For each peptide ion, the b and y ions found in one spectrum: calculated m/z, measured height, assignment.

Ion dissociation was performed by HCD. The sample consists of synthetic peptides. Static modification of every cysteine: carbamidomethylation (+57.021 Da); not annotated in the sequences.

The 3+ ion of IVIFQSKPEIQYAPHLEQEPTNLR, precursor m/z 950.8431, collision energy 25
175.119   5.9 [y1]
213.160   47.2 [b2]
288.203   1.5 [y2]
326.244   33.5 [b3]
402.246   1.2 [y3]
473.312   10.5 [b4]
503.294   1.8 [y4]
600.346   27.1 [y5]
601.371   18.4 [b5]
618.820   8.2 [y10++]
642.372   6.2 [b11++]
667.347   100.0 [y11++]
688.403   11.3 [b6]
702.865   15.7 [y12++]
723.903   4.7 [b12++]
729.389   7.1 [y6]
759.422   5.7 [b13++]
784.397   5.8 [y13++]
816.498   11.5 [b7]
848.426   6.0 [y14++]
857.448   14.3 [y7]
876.478   14.3 [b15++]
904.968   6.7 [y15++]
933.020   13.0 [b16++]
969.489   2.3 [y16++]
986.490   22.3 [y8]
997.541   6.6 [b17++]
1018.016   85.8 [y17++]
1042.593   2.1 [b9]
1061.570   3.7 [b18++]
1082.063   12.7 [y18++]
1099.574   15.2 [y9]
1125.579   30.6 [y19++]
1126.092   42.3 [b19++]
1155.677   3.5 [b10]
1189.609   11.9 [y20++]
1236.633   5.7 [y10]
1263.143   17.9 [y21++]
1283.736   3.0 [b11]
1319.685   10.2 [y22++]
1333.686   29.9 [y11]
1338.705   1.8 [b23++]
1404.723   6.2 [y12]
1446.799   2.6 [b12]
1517.836   10.5 [b13]
1567.786   1.8 [y13]

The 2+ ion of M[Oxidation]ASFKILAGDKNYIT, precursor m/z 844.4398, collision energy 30
120.066   5.0 [y1]
219.080   100.0 [b2]
233.150   11.3 [y2]
306.112   33.6 [b3]
453.180   13.0 [b4]
581.275   26.5 [b5]
589.816   13.1 [b11++]
618.353   4.9 [y11++]
646.837   74.0 [b12++]
694.359   61.4 [b6]
728.369   90.0 [b13++]
735.404   6.5 [y13++]
770.922   57.3 [y14++]
784.911   35.0 [b14++]
807.443   41.0 [b7]
810.399   21.3 [y7]
878.480   34.1 [b8]
881.436   20.0 [y8]
935.502   4.9 [b9]
994.520   24.7 [y9]
1050.529   35.8 [b10]
1107.604   13.5 [y10]
1178.624   8.0 [b11]
1235.699   6.0 [y11]
1292.667   6.4 [b12]
1382.768   4.5 [y12]
1469.800   4.1 [y13]

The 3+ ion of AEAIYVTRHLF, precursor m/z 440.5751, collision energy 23
166.086   87.5 [y1]
201.087   27.2 [b2]
272.124   4.9 [b3]
279.170   3.5 [y2]
386.727   2.6 [y6++]
416.229   1.3 [y3]
468.259   21.5 [y7++]
521.277   3.7 [b9++]
524.801   17.5 [y8++]
560.319   100.0 [y9++]
624.840   26.6 [y10++]
673.378   7.3 [y5]
748.388   2.2 [b7]
772.446   6.5 [y6]
935.510   11.8 [y7]

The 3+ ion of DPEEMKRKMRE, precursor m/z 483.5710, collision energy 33
148.060   43.4 [y1]
213.087   9.4 [b2]
424.250   6.3 [y6++]
435.202   5.3 [y3]
489.770   17.8 [y7++]
554.292   62.7 [y8++]
618.813   100.0 [y9++]
667.339   19.0 [y10++]

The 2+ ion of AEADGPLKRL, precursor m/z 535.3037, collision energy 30
132.102   2.9 [y1]
201.087   88.4 [b2]
272.124   13.7 [b3]
288.203   11.0 [y2]
313.721   6.8 [y5++]
342.232   61.9 [y6++]
387.151   16.1 [b4]
399.745   23.3 [y7++]
416.298   9.2 [y3]
435.264   99.0 [y8++]
444.173   2.8 [b5]
469.756   8.7 [b9++]
499.785   34.6 [y9++]
529.382   4.1 [y4]
626.435   31.1 [y5]
654.309   1.3 [b7]
683.456   100.0 [y6]
798.483   46.1 [y7]
869.520   80.1 [y8]
998.563   2.9 [y9]

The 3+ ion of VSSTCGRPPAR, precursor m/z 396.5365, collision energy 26
175.119   4.0 [y1]
187.108   4.4 [b2]
327.196   1.2 [y6++]
343.209   0.2 [y3]
407.211   3.5 [y7++]
440.262   5.1 [y4]
457.735   6.6 [y8++]
501.251   51.7 [y9++]
544.767   100.0 [y10++]
845.393   0.2 [b8]

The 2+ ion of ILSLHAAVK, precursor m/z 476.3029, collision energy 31
147.113   10.6 [y1]
227.175   19.9 [b2]
246.181   2.5 [y2]
263.161   3.6 [y5++]
314.207   5.4 [b3]
317.218   3.5 [y3]
319.703   2.4 [y6++]
363.219   16.0 [y7++]
388.255   9.8 [y4]
419.761   25.2 [y8++]
525.314   18.5 [y5]
564.350   1.5 [b5]
635.388   2.0 [b6]
638.398   9.6 [y6]
706.425   4.1 [b7]
725.430   100.0 [y7]
805.493   2.6 [b8]
838.515   29.0 [y8]

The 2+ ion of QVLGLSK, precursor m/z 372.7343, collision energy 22
147.113   11.2 [y1]
228.134   9.4 [b2]
234.145   38.1 [y2]
259.171   38.1 [y5++]
308.705   1.0 [y6++]
341.218   1.2 [b3]
347.229   10.3 [y3]
398.240   0.4 [b4]
404.250   100.0 [y4]
511.324   0.3 [b5]
517.334   67.6 [y5]
598.356   2.3 [b6]
616.403   4.8 [y6]

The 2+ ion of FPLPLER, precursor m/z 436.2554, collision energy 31
175.119   11.8 [y1]
245.128   21.3 [b2]
257.653   15.0 [y4++]
362.721   5.2 [y6++]
417.246   7.8 [y3]
514.298   100.0 [y4]
627.382   27.8 [y5]
724.435   15.9 [y6]

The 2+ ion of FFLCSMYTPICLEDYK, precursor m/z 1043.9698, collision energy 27
147.113   3.2 [y1]
295.144   45.7 [b2]
310.176   11.5 [y2]
408.228   20.3 [b3]
425.203   4.0 [y3]
554.246   4.4 [y4]
568.259   4.0 [b4]
667.330   3.9 [y5]
786.331   3.3 [b6]
827.360   23.0 [y6]
840.359   3.2 [y13++]
949.395   4.5 [b7]
1037.497   100.0 [y8]
1050.442   4.5 [b8]
1138.545   59.4 [y9]
1301.608   60.4 [y10]
1432.649   21.9 [y11]
1519.681   34.8 [y12]
1679.711   23.0 [y13]

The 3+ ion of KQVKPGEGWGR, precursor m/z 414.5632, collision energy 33
175.119   6.1 [y1]
209.614   0.8 [y3++]
232.140   11.3 [y2]
238.124   0.8 [y4++]
257.161   2.6 [b2]
291.192   0.4 [b5++]
356.229   5.6 [b3]
379.683   27.4 [y7++]
384.224   0.8 [b7++]
418.220   6.5 [y3]
443.730   16.5 [y8++]
475.241   36.6 [y4]
484.324   1.7 [b4]
493.264   2.9 [y9++]
534.285   0.3 [b10++]
557.294   5.6 [y10++]
604.284   10.2 [y5]
661.305   27.6 [y6]
758.358   100.0 [y7]
767.441   0.2 [b7]
886.453   11.9 [y8]
985.521   0.7 [y9]

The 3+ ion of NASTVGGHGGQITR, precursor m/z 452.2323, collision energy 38
175.119   32.3 [y1]
186.087   25.2 [b2]
276.167   8.4 [y2]
384.709   43.4 [y7++]
389.251   8.6 [y3]
413.220   14.8 [y8++]
441.731   51.5 [y9++]
491.265   19.6 [y10++]
517.309   5.8 [y4]
541.789   9.2 [y11++]
574.331   18.9 [y5]
631.352   100.0 [y6]
768.411   12.1 [y7]
825.433   12.2 [y8]
882.454   55.4 [y9]
981.522   8.3 [y10]

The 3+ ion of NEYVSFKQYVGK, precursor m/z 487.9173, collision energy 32
147.113   29.7 [y1]
204.134   41.7 [y2]
244.093   13.8 [b2]
303.203   12.8 [y3]
361.713   9.4 [y6++]
407.156   3.6 [b3]
435.248   12.0 [y7++]
466.266   22.4 [y4]
478.764   100.0 [y8++]
528.298   53.7 [y9++]
580.275   3.5 [b9++]
594.325   18.5 [y5]
609.830   24.6 [y10++]
674.351   7.6 [y11++]
722.420   18.1 [y6]
869.488   8.9 [y7]
956.520   25.1 [y8]
1055.588   2.8 [y9]